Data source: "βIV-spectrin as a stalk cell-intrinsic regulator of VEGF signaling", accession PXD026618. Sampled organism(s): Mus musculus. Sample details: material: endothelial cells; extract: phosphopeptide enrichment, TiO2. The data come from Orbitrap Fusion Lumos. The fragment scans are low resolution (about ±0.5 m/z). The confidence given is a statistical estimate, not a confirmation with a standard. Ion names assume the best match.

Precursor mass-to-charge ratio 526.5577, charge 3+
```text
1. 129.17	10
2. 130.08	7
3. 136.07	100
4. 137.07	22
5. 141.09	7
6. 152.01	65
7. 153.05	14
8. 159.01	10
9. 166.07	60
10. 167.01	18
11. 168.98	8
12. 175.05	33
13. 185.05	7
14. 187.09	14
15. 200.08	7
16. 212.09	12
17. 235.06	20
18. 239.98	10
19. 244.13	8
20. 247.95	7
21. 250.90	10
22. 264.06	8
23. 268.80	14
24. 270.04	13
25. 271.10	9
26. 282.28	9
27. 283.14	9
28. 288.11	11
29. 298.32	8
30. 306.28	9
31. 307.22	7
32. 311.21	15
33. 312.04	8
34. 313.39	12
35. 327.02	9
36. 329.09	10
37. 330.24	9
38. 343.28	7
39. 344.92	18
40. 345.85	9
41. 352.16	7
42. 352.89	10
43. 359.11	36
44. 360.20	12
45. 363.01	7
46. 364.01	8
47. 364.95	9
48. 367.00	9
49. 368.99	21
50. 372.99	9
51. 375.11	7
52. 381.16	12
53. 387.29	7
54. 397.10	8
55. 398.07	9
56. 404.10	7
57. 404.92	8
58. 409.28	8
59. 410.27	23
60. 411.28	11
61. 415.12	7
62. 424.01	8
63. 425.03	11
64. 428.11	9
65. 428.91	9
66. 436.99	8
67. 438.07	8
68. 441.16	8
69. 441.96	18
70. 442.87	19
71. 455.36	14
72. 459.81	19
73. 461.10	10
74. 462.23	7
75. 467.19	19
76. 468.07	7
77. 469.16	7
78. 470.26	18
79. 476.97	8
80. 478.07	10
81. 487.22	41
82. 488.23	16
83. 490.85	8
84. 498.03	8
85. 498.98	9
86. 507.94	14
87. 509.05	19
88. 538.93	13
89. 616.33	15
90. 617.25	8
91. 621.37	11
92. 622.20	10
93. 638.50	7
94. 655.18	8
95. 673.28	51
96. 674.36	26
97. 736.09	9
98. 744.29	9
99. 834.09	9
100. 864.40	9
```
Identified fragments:
175.05 → y1
185.05 → a2
288.11 → y2
311.21 → b7-H3PO4²⁺
327.02 → b3
359.11 → y3
398.07 → b4
404.10 → b9-H3PO4²⁺
487.22 → y4
488.23 → y4 M+1
616.33 → y5
673.28 → y6
674.36 → y6 M+1
744.29 → y7
Top hit: DPNAS[+79.9663]PGDAGEQAIR, 0.99
PTMs: phosphorylation on S5
Chemical formula: C60H97N20O28P
Calculated mass: 1576.6519 Da
Precursor error: -0.4 ppm
Neutral mass: 1576.651 Da